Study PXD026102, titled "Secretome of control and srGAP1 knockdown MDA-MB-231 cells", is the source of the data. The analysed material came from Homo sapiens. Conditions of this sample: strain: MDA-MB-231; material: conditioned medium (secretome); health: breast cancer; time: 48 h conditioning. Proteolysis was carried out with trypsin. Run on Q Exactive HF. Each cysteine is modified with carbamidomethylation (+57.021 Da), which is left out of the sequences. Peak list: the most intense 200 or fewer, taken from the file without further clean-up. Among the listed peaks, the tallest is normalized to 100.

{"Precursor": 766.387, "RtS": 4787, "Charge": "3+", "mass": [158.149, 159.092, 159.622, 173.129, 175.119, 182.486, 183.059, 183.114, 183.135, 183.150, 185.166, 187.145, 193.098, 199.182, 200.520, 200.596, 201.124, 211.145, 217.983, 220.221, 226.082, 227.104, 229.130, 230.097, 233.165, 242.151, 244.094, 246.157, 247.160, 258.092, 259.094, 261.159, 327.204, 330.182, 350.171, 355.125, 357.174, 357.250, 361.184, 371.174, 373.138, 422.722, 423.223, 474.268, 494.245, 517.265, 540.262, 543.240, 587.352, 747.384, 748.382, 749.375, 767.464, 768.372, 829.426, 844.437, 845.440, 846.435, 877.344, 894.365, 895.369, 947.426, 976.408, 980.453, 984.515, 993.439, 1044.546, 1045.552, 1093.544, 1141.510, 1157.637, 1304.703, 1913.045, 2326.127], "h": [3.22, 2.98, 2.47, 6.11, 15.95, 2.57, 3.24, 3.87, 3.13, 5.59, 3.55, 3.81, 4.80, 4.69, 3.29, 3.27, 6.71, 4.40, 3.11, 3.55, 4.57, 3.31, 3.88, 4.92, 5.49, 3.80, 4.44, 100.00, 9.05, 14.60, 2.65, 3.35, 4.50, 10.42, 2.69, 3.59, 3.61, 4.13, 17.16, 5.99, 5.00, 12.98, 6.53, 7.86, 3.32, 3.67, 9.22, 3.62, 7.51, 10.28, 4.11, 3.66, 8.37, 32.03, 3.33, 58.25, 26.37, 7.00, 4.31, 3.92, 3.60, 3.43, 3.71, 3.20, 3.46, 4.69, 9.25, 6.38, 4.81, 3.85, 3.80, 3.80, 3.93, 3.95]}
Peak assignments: LS-CO internal = 173.129, y1+ = 175.119, LS-H2O internal = 183.114, LP-CO internal = 183.150, LS internal = 201.124, LP internal = 211.145, EN-H2O internal = 226.082, y2-NH3+ = 229.130, PC-CO internal = 230.097, FL-CO internal = 233.165, EN internal = 244.094, y2+ = 246.157, y2+ iso1 = 247.160, PC internal = 258.092, PC internal iso1 = 259.094, FL internal = 261.159, ENE-H2O internal = 355.125, IEN internal = 357.174, y3+ = 361.184, LPC internal = 371.174, ENE internal = 373.138, y7++ = 422.722, y7++ iso1 = 423.223, y4+ = 474.268, y5+ = 587.352, y6+ = 747.384, y6+ iso1 = 748.382, y7+ = 844.437, y7+ iso1 = 845.440, b8-NH3+ = 877.344, b8+ = 894.365, b8+ iso1 = 895.369, b9-NH3+ = 976.408, b9+ = 993.439, y9+ = 1044.546, y9+ iso1 = 1045.552, y10+ = 1157.637, y11+ = 1304.703
Top hit: GMYGIENEVFLSLPCILN(deam)AR [high, 99%]
Calculated monoisotopic mass: 2296.1232 Da
Bond coverage: 11 of 19
Protein's organism: Homo sapiens
Measured neutral mass: 2296.139 Da
Order not fixed by the main ion series: G1-E8, S12-L13